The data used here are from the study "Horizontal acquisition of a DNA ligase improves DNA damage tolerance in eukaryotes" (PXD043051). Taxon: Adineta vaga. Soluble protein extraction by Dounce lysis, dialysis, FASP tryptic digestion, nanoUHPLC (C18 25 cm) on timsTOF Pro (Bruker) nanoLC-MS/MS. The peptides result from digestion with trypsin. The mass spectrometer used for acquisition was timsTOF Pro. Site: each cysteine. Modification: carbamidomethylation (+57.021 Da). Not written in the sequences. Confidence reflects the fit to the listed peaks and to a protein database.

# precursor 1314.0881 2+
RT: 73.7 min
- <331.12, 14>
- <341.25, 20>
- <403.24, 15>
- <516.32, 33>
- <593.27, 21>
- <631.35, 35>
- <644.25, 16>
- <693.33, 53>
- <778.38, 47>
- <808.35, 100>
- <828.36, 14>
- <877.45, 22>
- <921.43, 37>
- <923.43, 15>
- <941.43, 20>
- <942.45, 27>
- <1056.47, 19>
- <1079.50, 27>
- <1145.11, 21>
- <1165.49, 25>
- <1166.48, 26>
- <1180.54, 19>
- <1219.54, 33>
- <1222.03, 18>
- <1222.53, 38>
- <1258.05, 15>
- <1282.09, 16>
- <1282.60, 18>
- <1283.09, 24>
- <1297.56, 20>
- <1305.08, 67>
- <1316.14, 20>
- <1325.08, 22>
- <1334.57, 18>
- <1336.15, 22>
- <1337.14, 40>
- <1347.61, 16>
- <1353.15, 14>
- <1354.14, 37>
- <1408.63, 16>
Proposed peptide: LALAFDM[Oxidation]YDYNNTGTIDTNEMAK 0.99
Mods: oxidation on M7
Formula: C113H171N27O41S2
Theoretical neutral mass: 2626.1567 Da
Error: +1.9 ppm
Residues the ladder does not order: L1-A2, A4-F5, G14-T15, T18-K23
Assignments:
808.35,y7
1305.08,parent-H2O++
693.33,y6
778.38,b7
1222.53,y21++ isotope
921.43,y8
631.35,b6
516.32,b5
1219.54,b10
1079.50,y10
1165.49,y20++
877.45,b8-CH4SO
941.43,b8
1180.54,y11
1056.47,b9
1222.03,y21++
1282.09,parent-CH4SO++
1408.63,y13
923.43,b8-H2O